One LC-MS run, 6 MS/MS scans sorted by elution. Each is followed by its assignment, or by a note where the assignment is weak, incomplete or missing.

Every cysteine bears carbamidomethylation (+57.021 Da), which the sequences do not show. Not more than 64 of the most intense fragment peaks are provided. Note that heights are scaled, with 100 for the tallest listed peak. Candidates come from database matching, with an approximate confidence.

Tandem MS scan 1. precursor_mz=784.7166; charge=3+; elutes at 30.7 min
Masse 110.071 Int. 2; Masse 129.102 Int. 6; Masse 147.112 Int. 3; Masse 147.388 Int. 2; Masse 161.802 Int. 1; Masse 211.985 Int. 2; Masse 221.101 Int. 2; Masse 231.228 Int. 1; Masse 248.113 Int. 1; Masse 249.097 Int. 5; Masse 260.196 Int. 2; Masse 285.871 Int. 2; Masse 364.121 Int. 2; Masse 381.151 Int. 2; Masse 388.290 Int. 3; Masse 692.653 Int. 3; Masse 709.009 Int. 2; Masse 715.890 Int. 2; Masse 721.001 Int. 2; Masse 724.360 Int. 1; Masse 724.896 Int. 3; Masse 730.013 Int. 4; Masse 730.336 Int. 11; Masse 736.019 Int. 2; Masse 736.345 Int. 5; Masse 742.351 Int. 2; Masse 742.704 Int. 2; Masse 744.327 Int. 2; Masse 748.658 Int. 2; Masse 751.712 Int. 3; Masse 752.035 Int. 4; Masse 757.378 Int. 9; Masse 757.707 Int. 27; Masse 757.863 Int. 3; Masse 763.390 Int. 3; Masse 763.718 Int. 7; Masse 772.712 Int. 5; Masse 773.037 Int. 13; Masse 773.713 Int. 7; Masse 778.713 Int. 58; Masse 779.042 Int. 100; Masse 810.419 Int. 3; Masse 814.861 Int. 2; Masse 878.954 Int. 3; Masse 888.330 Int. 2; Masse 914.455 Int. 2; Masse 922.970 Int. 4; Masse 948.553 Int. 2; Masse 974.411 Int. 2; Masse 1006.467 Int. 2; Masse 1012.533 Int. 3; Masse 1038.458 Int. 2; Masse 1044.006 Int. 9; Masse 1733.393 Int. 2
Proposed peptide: QHDQSHGDQNEKKGIM[Oxidation]DKIK [0.90]
Error: -0.4 ppm; Intensity explained: 59%; Bond coverage: 8 of 19; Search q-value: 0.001; Order not shown by the fragments: Q1-H2, Q4-S5, G7-K12, K13-D17
Identified fragments:
ion	m/z
immonium H	110.07
y1-H2O	129.10
y1	147.11
b2-H2O	248.11
b2-NH3	249.10
y2	260.20
b3-NH3	364.12
b3	381.15
y3	388.29
y12-NH3++	715.89
prec-H2O+++	778.71
prec-NH3+++	779.04
y14++	810.42
y15++	878.95
b8-NH3	888.33
y8	948.55
b17-NH3++	974.41
b18-NH3++	1038.46
y18++	1044.01

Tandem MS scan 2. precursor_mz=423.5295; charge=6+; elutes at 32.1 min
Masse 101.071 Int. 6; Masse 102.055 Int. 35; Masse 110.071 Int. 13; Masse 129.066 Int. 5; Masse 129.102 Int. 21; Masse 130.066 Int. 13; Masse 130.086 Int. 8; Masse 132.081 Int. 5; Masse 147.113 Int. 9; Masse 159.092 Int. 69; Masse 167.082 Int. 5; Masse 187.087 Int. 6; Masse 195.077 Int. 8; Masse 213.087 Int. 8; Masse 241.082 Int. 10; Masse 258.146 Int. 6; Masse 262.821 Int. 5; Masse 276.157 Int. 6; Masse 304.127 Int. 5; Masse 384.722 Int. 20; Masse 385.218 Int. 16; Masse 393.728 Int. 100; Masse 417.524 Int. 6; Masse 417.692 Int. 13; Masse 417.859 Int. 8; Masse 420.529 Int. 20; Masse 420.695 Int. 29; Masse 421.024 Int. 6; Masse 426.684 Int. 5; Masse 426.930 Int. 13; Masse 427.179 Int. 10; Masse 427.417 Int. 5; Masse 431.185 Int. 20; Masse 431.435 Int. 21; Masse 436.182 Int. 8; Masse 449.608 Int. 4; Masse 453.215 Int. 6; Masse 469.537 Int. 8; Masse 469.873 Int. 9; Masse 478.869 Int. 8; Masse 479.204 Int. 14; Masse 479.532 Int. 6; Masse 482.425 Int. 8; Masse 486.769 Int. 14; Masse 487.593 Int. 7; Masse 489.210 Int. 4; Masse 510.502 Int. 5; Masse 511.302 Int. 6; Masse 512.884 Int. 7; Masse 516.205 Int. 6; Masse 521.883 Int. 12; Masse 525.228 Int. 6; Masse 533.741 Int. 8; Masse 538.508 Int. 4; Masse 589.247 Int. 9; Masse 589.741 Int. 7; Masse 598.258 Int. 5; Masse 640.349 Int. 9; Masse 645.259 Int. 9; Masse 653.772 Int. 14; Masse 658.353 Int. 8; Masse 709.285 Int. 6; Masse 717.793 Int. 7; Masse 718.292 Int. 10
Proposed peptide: [Gln->pyro-Glu]-QEEEHEQREEQEWPRKEEK [0.90]
Error: +2.8 ppm; Intensity explained: 60%; Bond coverage: 7 of 18; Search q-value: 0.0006; Order not shown by the fragments: Q1-E2, E3-E9, E10-Q11, P14-E17
Identified fragments:
ion	m/z
immonium Q	101.07
immonium E	102.06
immonium H	110.07
y1-H2O	129.10
y2-NH3++	130.07
y1-NH3	130.09
y1	147.11
immonium W	159.09
a2	213.09
b2	241.08
y2-H2O	258.15
y6+++	262.82
y2	276.16
y6-H2O++	384.72
y6-NH3++	385.22
y6++	393.73
prec-H2O^6	420.53
prec-NH3^6	420.70
b11+++	479.20
y7++	486.77
int PRKE	511.30
b9++	589.74
b10-H2O++	645.26
b11-H2O++	709.29
b11++	718.29

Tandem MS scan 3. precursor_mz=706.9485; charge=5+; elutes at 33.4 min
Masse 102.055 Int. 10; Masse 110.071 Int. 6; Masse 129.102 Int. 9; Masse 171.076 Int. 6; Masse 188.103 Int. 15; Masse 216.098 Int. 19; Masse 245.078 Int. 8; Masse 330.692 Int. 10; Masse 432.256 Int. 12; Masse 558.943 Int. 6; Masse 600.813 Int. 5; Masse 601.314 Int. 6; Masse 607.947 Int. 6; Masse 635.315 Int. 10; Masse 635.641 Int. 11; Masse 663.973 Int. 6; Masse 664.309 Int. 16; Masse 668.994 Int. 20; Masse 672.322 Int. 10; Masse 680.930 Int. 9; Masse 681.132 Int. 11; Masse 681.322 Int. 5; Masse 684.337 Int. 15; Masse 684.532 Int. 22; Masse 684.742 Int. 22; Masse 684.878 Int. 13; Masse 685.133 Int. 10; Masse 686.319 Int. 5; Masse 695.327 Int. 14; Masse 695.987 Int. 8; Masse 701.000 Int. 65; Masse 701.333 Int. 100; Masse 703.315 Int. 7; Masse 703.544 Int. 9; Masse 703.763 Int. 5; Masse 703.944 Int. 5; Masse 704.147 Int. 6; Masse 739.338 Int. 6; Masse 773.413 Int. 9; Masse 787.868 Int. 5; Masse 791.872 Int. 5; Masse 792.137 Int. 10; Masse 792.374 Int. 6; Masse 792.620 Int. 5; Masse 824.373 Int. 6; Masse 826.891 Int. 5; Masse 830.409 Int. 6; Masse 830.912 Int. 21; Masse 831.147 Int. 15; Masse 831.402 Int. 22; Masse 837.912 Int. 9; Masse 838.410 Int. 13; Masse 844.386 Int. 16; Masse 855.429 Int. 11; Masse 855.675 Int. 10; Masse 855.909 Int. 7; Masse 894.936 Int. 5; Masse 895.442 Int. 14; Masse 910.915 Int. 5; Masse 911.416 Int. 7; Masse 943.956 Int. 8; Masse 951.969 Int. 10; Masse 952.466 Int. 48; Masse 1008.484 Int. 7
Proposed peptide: LPGVGGGNNNKEHAHTTTAPTTATNHPADQHEKK [0.60]
Identified fragments:
ion	m/z
immonium E	102.06
immonium H	110.07
y1-H2O	129.10
y15+++	558.94
b8-NH3	635.32
prec-NH3^5	703.54
y15++	837.91
y7-NH3	838.41
y7	855.43

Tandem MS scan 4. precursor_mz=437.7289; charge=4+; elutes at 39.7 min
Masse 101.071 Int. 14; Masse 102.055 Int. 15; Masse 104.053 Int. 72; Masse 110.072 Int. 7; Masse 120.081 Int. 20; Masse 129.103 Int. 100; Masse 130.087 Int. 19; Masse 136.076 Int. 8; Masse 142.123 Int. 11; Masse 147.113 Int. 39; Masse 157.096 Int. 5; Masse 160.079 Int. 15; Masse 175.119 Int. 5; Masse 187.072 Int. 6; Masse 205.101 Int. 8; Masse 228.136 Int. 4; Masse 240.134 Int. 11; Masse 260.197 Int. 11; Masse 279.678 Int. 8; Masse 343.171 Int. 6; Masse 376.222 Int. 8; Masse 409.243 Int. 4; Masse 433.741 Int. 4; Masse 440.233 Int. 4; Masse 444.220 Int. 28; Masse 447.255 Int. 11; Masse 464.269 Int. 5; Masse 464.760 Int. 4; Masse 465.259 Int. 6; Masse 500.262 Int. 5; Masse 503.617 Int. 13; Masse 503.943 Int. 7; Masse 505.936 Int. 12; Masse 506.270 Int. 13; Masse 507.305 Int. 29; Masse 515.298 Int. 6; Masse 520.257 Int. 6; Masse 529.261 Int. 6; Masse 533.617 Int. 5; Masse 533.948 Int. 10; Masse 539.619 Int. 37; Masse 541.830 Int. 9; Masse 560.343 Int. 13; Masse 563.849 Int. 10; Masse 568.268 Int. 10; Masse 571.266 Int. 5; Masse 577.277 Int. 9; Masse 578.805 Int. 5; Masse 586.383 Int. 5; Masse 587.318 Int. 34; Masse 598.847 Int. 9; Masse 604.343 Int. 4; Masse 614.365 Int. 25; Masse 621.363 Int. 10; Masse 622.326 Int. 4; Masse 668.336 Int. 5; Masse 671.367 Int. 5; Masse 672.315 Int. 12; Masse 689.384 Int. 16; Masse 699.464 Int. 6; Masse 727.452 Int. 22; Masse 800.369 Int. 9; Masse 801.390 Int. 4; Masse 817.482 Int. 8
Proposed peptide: MTARDPMQKELATQK [0.99]
Error: +6.2 ppm; Intensity explained: 58%; Bond coverage: 10 of 14; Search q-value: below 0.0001; Order not shown by the fragments: A3-D5, M7-Q8, T13-Q14
Identified fragments:
ion	m/z
immonium Q	101.07
immonium E	102.06
immonium M	104.05
y1-H2O	129.10
y1-NH3	130.09
y1	147.11
a2	205.10
int ARD	343.17
y3	376.22
y7++	409.24
int TARD	444.22
y4	447.26
y8-H2O++	464.27
y8-NH3++	464.76
y13+++	505.94
y13+++ 13C	506.27
y14+++	539.62
y5	560.34
y10-NH3++	578.81
y10++	587.32
y6-H2O	671.37
b6	672.32
y6	689.38
b14++	801.39
y7	817.48

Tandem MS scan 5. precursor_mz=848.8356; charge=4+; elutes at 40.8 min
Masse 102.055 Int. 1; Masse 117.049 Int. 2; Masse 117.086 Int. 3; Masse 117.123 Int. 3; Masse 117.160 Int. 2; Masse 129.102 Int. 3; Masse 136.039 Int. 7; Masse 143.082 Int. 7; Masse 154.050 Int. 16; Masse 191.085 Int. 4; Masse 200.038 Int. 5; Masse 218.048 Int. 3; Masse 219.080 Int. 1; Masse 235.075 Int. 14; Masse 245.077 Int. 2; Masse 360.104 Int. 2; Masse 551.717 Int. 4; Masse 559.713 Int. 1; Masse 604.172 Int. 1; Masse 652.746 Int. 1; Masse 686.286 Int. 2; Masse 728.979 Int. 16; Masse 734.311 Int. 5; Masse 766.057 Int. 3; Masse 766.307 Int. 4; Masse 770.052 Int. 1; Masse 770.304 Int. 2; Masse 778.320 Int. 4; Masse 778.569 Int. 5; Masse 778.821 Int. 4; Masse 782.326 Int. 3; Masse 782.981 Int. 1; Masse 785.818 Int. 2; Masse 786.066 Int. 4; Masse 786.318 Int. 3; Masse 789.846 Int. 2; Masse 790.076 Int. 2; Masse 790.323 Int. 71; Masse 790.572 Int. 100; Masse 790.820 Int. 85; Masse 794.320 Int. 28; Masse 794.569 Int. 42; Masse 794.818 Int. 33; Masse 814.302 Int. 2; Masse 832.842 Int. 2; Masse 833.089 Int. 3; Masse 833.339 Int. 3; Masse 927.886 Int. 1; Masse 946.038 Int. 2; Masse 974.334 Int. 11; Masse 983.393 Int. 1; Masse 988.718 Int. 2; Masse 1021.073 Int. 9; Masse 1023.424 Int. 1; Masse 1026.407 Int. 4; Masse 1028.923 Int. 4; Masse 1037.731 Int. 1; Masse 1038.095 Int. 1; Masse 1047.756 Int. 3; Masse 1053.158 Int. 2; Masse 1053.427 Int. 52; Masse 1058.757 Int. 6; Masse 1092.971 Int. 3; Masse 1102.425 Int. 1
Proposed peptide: SM[Oxidation]PPQCSCEDIRLNSCHSDCKSCMCTR [0.90]
Error: +2.2 ppm; Intensity explained: 60%; Bond coverage: 8 of 26; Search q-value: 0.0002; Order not shown by the fragments: S1-M2, C6-D10, I11-H17, S18-D19, C20-K21, S22-R27
Identified fragments:
ion	m/z
immonium E	102.06
b2	235.08
y8++	551.72
y10++	652.75
y17+++	728.98
y24++++	766.06
y24++++ 13C	766.31
y25++++	790.32
y25++++ 13C	790.57
y25++++ 13C2	790.82
y6	814.30
y22+++	946.04
y23+++	988.72
y24+++	1021.07
y25+++	1053.43
y17++	1092.97
y8	1102.43

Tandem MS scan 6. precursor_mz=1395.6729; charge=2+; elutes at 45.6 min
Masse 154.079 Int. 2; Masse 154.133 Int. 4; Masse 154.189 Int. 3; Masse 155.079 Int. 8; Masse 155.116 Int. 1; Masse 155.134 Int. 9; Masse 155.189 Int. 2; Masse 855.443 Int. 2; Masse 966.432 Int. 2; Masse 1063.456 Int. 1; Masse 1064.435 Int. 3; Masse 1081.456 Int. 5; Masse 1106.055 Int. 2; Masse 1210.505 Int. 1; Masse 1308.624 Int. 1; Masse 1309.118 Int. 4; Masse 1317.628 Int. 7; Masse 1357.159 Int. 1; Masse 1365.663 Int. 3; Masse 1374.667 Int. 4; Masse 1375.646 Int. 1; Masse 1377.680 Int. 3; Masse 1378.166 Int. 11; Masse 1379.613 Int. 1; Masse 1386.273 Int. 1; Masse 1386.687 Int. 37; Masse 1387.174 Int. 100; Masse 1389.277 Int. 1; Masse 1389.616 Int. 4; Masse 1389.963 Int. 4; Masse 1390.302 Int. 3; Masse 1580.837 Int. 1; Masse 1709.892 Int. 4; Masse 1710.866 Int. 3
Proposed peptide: QQHGEKEEDEGEQPRPFPFPRPR [0.60]
Identified fragments:
ion	m/z
y14++	855.44
b8	966.43
b9-H2O	1063.46
b9-NH3	1064.44
b9	1081.46
y18++	1106.06
b10	1210.51
b22++	1308.62
prec-H2O++	1386.69
prec-NH3++	1387.17
y13	1580.84
y14	1709.89

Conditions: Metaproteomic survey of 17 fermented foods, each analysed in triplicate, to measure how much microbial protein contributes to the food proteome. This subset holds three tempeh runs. Recorded for this sample: material: tempeh; extract: SDS lysate, S-Trap tryptic peptides. Protease: trypsin. Instrument and fragmentation method: Orbitrap Exploris 480, HCD.